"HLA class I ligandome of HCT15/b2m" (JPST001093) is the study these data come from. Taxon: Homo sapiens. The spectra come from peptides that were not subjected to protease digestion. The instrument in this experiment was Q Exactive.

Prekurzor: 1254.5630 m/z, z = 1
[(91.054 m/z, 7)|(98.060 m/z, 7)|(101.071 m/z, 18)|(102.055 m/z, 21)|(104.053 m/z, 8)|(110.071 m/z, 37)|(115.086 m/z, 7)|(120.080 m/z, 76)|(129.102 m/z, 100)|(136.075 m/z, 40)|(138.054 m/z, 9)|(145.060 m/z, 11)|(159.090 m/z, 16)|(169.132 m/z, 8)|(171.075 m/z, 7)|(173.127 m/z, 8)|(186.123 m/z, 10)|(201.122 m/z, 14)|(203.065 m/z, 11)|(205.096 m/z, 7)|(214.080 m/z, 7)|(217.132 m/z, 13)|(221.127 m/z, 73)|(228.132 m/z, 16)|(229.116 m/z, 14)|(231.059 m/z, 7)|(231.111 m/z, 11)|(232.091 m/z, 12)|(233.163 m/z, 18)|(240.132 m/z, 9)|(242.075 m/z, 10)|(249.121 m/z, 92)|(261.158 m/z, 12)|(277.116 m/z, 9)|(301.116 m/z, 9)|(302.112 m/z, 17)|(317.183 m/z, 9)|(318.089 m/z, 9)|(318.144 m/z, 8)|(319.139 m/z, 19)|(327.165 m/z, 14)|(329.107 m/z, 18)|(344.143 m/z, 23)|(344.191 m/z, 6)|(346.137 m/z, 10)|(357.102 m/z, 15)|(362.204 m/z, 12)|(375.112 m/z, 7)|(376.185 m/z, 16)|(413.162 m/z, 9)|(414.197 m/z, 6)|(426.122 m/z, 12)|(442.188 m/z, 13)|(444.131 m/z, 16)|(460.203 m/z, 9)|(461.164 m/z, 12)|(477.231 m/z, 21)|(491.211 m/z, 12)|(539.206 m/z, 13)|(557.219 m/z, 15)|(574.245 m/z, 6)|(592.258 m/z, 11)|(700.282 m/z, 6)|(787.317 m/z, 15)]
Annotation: 249.121 is b2 | 120.080 is imm. F | 221.127 is a2 | 344.143 is LDD internal | 477.231 is b4 | 319.139 is y2 | 159.090 is imm. W | 376.185 is FLD internal | 362.204 is b3 | 232.091 is SGS internal | 491.211 is FLDD internal | 592.258 is b5 | 318.089 is DDS internal | 205.096 is y1 | 214.080 is SGS-H2O internal | 375.112 is DDSG internal | 574.245 is b5-H2O
ID: TFLDDSGSLNW (99%)
Chemical formula: C56H79N13O20
Bonds covered: 6 of 10
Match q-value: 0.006
From protein: Protein flightless-1 homolog (FLII, Q13045)
Protein positions: 533-543
Protein's organism: Homo sapiens
Precursor neutral mass: 1253.556 Da
Stretches of unproven order: T1-F2, S6-L9